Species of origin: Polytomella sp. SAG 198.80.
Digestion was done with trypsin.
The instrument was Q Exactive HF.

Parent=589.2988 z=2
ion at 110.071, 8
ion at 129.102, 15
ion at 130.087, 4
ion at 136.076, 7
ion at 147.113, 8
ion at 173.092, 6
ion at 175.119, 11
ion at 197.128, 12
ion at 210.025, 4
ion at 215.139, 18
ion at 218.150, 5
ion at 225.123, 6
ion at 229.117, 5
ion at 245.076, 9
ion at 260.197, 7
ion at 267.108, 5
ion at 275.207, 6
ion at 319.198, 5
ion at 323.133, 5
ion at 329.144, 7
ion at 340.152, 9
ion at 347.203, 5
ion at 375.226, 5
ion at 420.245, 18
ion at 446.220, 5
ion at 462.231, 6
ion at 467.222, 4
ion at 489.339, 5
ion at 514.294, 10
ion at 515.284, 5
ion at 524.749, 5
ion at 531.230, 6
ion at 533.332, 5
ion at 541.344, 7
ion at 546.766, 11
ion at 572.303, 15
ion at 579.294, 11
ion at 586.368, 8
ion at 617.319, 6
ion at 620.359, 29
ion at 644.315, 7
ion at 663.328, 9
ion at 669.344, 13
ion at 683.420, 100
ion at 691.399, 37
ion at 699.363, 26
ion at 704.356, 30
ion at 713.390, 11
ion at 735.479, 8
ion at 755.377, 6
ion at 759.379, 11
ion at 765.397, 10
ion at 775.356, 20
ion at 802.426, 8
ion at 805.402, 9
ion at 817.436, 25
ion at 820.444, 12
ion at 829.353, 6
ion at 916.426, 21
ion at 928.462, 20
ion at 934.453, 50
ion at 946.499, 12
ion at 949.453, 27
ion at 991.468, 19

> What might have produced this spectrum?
{"ELDEASITTAK": "99%"}

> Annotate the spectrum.
y1-H2O 129.102, y1-NH3 130.087, y1 147.113, a2 215.139, y2 218.150, b2-H2O 225.123, y3 319.198, b3-H2O 340.152, y4 420.245, y5 533.332, y6 620.359, y7 691.399, y8-H2O 802.426, y8 820.444

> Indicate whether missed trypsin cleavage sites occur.
No missed sites.

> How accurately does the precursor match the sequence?
Since the calculated m/z is 589.3010, the error works out to -3.7 ppm.

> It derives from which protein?
Uncharacterized protein (PPAR00522_LOCUS12532, A0A7S0V447, Polytomella parva), residues 199 to 209.